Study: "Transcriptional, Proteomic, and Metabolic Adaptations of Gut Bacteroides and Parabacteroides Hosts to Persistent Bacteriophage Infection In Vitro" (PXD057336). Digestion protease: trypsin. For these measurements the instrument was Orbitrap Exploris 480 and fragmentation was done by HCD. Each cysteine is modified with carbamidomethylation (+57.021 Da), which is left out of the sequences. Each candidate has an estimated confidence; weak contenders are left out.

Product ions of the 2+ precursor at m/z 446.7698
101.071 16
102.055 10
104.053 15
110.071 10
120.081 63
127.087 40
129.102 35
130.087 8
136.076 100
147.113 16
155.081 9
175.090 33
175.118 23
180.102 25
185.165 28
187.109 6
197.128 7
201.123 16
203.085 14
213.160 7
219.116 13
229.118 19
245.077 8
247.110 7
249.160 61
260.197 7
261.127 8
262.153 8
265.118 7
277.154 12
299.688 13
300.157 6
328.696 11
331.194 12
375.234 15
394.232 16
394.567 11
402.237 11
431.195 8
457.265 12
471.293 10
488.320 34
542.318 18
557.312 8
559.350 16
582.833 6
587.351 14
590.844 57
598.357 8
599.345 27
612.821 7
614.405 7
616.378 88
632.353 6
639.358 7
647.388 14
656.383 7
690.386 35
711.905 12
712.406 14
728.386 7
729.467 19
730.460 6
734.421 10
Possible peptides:
- YLQLLSR (fairly confident)
Mods: none
Calculated monoisotopic mass: 891.5178 Da
Precursor error: +8.1 ppm
Backbone bonds with an ion: 6 of 6
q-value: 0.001
Observed mass: 891.525 Da
Order not shown by the fragments: none
Fragment matches:
101.071 16 Imm-Q
102.055 10 none
104.053 15 none
110.071 10 none
120.081 63 none
127.087 40 none
129.102 35 none
130.087 8 none
136.076 100 Imm-Y
147.113 16 none
155.081 9 none
175.090 33 none
175.118 23 y1
180.102 25 none
185.165 28 none
187.109 6 none
197.128 7 none
201.123 16 none
203.085 14 none
213.160 7 none
219.116 13 none
229.118 19 none
245.077 8 none
247.110 7 none
249.160 61 a2
260.197 7 none
261.127 8 none
262.153 8 y2
265.118 7 none
277.154 12 b2
299.688 13 y5-H2O++
300.157 6 none
328.696 11 none
331.194 12 none
375.234 15 y3
394.232 16 none
394.567 11 none
402.237 11 none
431.195 8 none
457.265 12 none
471.293 10 y4-NH3
488.320 34 y4
542.318 18 none
557.312 8 none
559.350 16 none
582.833 6 none
587.351 14 none
590.844 57 none
598.357 8 none
599.345 27 y5-NH3
612.821 7 none
614.405 7 none
616.378 88 y5
632.353 6 none
639.358 7 none
647.388 14 none
656.383 7 none
690.386 35 none
711.905 12 none
712.406 14 none
728.386 7 none
729.467 19 y6
730.460 6 none
734.421 10 none